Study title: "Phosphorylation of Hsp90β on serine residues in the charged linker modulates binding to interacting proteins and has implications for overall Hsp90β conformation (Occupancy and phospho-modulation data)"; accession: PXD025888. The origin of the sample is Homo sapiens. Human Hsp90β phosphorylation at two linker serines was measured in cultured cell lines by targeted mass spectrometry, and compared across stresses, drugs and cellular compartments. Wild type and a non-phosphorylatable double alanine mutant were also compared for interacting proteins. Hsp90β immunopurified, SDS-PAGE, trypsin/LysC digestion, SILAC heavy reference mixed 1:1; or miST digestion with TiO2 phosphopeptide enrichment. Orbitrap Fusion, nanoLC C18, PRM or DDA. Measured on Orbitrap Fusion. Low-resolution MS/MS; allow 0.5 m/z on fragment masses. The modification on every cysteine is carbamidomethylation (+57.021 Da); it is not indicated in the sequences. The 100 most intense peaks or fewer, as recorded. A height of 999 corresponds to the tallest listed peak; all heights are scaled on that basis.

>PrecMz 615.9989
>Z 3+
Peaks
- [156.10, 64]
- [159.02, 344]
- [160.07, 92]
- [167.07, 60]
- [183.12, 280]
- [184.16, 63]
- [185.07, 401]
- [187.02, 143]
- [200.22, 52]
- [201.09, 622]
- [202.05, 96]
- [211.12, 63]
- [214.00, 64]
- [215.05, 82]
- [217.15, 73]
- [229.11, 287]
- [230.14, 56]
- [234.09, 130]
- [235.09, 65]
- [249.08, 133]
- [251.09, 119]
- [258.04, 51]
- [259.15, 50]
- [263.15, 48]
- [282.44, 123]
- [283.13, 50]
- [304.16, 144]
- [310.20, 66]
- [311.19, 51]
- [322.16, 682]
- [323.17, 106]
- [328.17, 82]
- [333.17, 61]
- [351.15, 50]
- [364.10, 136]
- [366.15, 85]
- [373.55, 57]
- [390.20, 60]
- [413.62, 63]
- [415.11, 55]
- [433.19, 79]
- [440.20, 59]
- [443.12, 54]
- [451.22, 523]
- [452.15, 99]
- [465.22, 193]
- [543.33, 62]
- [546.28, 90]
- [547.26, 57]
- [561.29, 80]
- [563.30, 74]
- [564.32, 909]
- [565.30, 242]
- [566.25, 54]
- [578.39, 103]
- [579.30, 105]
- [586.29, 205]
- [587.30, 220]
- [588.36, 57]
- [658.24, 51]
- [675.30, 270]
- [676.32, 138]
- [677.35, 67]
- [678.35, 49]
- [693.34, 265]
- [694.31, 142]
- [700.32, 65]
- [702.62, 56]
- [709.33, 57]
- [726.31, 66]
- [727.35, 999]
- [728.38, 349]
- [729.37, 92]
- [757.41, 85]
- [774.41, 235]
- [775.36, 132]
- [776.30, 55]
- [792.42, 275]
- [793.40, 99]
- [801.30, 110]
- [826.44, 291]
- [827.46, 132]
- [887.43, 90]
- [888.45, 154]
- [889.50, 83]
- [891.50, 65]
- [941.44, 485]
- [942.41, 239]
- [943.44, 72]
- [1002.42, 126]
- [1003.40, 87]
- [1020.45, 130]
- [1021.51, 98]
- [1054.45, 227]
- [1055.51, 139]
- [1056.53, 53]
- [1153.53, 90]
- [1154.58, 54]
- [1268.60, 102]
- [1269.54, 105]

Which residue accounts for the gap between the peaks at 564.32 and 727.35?
For a gap of 163.03, the match is tyrosine (Y), with residue mass 163.06.

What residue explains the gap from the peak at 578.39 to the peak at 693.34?
Between the peaks lies a gap of 114.95, matching aspartate (D), for which the residue mass is 115.03.

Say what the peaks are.
727.35: y5, 564.32: y4, 322.16: y2, 201.09: a2, 451.22: y3, 941.44: y7, 185.07: y1, 728.38: y5 iso1, 826.44: y6, 229.11: b2, 792.42: b7, 675.30: b6-18, 693.34: b6, 565.30: y4 iso1, 942.41: y7 iso1, 774.41: b7-18, 1054.45: y8, 304.16: y2-18, 694.31: b6 iso1, 1055.51: y8 iso1, 775.36: b7-18 iso1, 827.46: y6 iso1, 1020.45: b9, 578.39: b5, 1268.60: y10, 452.15: y3 iso1, 793.40: b7 iso1, 1021.51: b9 iso1, 1153.53: y9, 546.28: y4-18, 328.17: b3, 561.29: b5-17, 433.19: y3-18, 310.20: b3-18, 211.12: b2-18, 167.07: y1-18, 709.33: y5-18, 1154.58: y9 iso1

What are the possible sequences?
EVVNK(+8)DVLDVYIEHR(+10)
Chance of being right: 99%

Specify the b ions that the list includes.
b2, b3, b5, b6, b7 and b9.